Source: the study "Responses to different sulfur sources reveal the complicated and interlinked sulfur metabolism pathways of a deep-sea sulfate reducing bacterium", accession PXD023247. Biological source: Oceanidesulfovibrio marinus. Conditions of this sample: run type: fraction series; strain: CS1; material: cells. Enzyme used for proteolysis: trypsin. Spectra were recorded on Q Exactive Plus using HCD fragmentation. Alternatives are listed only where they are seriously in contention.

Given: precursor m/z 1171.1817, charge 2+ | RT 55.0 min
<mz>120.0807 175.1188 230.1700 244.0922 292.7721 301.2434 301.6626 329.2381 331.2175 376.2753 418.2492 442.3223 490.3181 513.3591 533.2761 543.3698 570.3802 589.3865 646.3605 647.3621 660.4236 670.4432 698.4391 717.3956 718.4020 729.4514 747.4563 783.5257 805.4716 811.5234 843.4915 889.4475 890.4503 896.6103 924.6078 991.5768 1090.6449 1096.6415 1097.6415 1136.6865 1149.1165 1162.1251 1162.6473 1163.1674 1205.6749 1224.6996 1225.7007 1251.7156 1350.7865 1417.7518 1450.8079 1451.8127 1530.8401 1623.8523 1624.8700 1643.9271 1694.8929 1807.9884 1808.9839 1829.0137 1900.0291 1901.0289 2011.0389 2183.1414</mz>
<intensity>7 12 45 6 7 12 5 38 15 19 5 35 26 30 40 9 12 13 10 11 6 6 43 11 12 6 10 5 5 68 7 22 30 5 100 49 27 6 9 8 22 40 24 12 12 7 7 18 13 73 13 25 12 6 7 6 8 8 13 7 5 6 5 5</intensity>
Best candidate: [TMT6plex]-VIAGQLLPDDVPFSAVNK[TMT6plex]
Confidence in the match: 0.99
Other possibilities: n/a
Precursor error: +1.3 ppm | Backbone bonds with an ion: 15 of 17 | Protein match: DNA-directed RNA polymerase subunit beta' (rpoC, A0A6P1ZI03) | Position in protein: 570-587 | Species: Oceanidesulfovibrio marinus | Observed mass: 2340.349 Da
Explained peaks:
376.2753 y1
490.3181 y2
589.3865 y3
660.4236 y4
747.4563 y5
991.5768 y7
1090.6449 y8
1205.6749 y9
1417.7518 y11
1530.8401 y12
1643.9271 y13
1829.0137 y15
1900.0291 y16
329.2381 b1
442.3223 b2
513.3591 b3
570.3802 b4
698.4391 b5
811.5234 b6
924.6078 b7
1136.6865 b9
1251.7156 b10
1350.7865 b11
729.4514 y5-H2O
301.2434 a1
670.4432 a5
783.5257 a6
896.6103 a7
120.0807 immonium F
230.1700 tag ion
1901.0289 y16 13C
Probably mixed in: [TMT6plex]-TSDIAGDGTTTATILAQAVFR (2+), giving y1 175.1188, b2 418.2492, b3 533.2761, b4 646.3605, b5 717.3956, b7 889.4475